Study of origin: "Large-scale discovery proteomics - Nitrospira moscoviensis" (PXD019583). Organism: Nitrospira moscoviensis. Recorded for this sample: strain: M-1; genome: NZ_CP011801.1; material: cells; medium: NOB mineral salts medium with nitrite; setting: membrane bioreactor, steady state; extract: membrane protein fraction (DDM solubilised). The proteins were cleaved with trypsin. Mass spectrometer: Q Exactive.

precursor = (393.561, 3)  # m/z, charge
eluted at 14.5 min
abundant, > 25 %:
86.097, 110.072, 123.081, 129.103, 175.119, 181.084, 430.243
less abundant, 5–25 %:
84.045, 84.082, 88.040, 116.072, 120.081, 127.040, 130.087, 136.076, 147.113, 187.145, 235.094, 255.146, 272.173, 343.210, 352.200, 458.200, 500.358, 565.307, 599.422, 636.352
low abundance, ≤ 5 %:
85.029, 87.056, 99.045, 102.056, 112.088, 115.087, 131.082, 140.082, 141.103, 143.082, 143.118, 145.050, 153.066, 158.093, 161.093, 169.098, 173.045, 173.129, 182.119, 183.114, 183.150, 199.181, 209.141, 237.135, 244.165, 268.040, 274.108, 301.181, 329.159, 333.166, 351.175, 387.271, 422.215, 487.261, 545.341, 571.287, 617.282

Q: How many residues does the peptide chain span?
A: Residues: 11.

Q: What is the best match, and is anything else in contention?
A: {"TLHVNALSAPR": "99%"}

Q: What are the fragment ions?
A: y1+ = 175.119, y2+ = 272.173, y3+ = 343.210, y4+ = 430.243, b3+ = 352.200, b5+ = 565.307, b6+ = 636.352, y1-NH3+ = 158.093, y2-NH3+ = 255.146, a2+ = 187.145, internal AP-CO = 141.103, internal AP = 169.098, internal HV-CO = 209.141, internal HV = 237.135, internal HVNA = 422.215, imm L/I = 86.097, imm N = 87.056, imm H = 110.072, imm R-NH3 = 112.088

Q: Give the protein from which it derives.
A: Small ribosomal subunit protein bS20 (rpsT, A0A0K2GK23), residues 81 to 91.

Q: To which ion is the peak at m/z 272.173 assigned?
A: That's y2+ at m/z 272.173, in other words the last 2 residues (PR), charge 1+.